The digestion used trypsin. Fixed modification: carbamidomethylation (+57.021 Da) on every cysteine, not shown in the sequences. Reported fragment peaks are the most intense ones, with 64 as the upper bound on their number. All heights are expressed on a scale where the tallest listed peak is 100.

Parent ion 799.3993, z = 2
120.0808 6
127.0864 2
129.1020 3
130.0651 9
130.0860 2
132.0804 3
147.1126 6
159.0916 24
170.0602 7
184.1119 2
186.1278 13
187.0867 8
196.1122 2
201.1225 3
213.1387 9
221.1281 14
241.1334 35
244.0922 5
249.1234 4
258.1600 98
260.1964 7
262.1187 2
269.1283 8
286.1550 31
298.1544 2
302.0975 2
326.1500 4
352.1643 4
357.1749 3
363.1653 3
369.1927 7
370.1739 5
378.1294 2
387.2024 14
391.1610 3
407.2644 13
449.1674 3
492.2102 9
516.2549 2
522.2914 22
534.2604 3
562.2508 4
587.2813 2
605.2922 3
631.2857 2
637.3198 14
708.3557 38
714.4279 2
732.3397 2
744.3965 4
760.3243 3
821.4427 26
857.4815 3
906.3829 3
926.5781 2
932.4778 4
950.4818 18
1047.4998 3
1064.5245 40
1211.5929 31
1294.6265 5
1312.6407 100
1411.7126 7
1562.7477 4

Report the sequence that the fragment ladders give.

Precursor: m/z 799.3993; charge: 2+; neutral mass: 1596.784 Da.

y ladder as read from the C-terminus, with water plus a proton (19.018) as the base:
y1 147.1126: +128.0948 = K
y2 260.1964: +113.0838 = L/I
y3 407.2644: +147.0680 = F
y4 522.2914: +115.0270 = D
y5 637.3198: +115.0284 = D
y6 708.3557: +71.0359 = A
y7 821.4427: +113.0870 = L/I
y8 950.4818: +129.0391 = E
y9 1064.5245: +114.0427 = N
y10 1211.5929: +147.0684 = F
y11 1312.6407: +101.0478 = T
y12 1411.7126: +99.0719 = V
End of the y ladder to MH+: 186.08 = W

From the N-terminus, the b series, with one proton (1.007) as its origin:
b2 286.1550: +285.1477 = perhaps E + R, or V + W (order unknown)
b3 387.2024: +101.0474 = T

WVTFNEIADDFLK matches; calculated mass 1596.782 Da. The ladders do not distinguish L from I.

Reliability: secure
Marked peaks: 1312.6407: y11 | 258.1600: a2 | 1064.5245: y9 | 708.3557: y6 | 1211.5929: y10 | 286.1550: b2 | 821.4427: y7 | 159.0916: immonium W | 522.2914: y4 | 950.4818: y8 | 637.3198: y5 | 221.1281: int TF-CO | 387.2024: b3 | 407.2644: y3 | 492.2102: int TFNE | 1411.7126: y12 | 369.1927: b3-H2O | 260.1964: y2 | 147.1126: y1 | 120.0808: immonium F | 244.0922: int NE | 1294.6265: y11-H2O | 249.1234: int TF | 932.4778: y8-H2O | 1047.4998: y9-NH3 | 357.1749: int NEI | 129.1020: y1-H2O | 363.1653: int TFN | 760.3243: b6-NH3 | 391.1610: int FNE | 449.1674: int ADDF | 201.1225: int VT | 262.1187: int FN | 378.1294: int DDF | 516.2549: b4-H2O | 130.0860: y1-NH3 | 631.2857: b5-NH3 | 302.0975: int ADD